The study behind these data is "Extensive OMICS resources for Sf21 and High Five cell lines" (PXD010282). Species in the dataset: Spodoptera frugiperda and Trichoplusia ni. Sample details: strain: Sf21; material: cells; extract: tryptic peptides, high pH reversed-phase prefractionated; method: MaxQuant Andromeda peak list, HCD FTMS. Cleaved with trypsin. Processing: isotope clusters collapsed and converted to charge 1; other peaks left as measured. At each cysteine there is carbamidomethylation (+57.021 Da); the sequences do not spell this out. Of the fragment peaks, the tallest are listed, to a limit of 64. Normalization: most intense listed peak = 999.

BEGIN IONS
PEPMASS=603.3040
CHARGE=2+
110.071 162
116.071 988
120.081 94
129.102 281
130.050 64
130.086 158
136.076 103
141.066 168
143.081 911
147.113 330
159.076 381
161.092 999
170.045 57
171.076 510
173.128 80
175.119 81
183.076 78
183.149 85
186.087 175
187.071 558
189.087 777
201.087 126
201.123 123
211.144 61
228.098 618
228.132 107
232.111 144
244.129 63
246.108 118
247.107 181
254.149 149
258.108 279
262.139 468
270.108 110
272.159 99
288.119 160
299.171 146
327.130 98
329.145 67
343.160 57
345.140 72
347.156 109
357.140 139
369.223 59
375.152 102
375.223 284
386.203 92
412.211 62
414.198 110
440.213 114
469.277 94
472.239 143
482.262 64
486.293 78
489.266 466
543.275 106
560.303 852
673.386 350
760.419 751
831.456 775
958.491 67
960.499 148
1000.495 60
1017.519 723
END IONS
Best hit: STGEASIANLDK, 99%
Molecular formula: C49H84N14O21; Calculated monoisotopic mass: 1204.5935 Da; Mass error: -0.1 ppm; Cleavages seen: 10 of 11; Termini: one end was not made by the enzyme; Order taken from the database: S1-T2
Identified fragments:
m/z 129.102: y1-H2O
m/z 130.086: y1-NH3
m/z 141.066: internal TG-H2O
m/z 147.113: y1
m/z 159.076: internal TG
m/z 161.092: a2
m/z 171.076: b2-H2O
m/z 173.128: internal SI-CO
m/z 183.076: internal EA-H2O
m/z 186.087: internal AN
m/z 187.071: internal GE
m/z 189.087: b2
m/z 201.087: internal EA
m/z 201.123: internal SI
m/z 228.098: b3-H2O
m/z 228.132: internal NL
m/z 244.129: y2-H2O
m/z 246.108: b3
m/z 254.149: internal ASI-H2O
m/z 258.108: internal GEA
m/z 262.139: y2
m/z 270.108: internal TGE-H2O
m/z 272.159: internal ASI
m/z 288.119: internal TGE
m/z 299.171: internal IAN
m/z 343.160: internal NLD
m/z 345.140: internal GEAS
m/z 347.156: a4
m/z 357.140: b4-H2O
m/z 375.152: b4
m/z 375.223: y3
m/z 386.203: internal SIAN
m/z 414.198: internal ANLD
m/z 472.239: y4-NH3
m/z 489.266: y4
m/z 543.275: y5-NH3
m/z 560.303: y5
m/z 673.386: y6
m/z 760.419: y7
m/z 831.456: y8
m/z 960.499: y9
m/z 1000.495: y10-NH3
m/z 1017.519: y10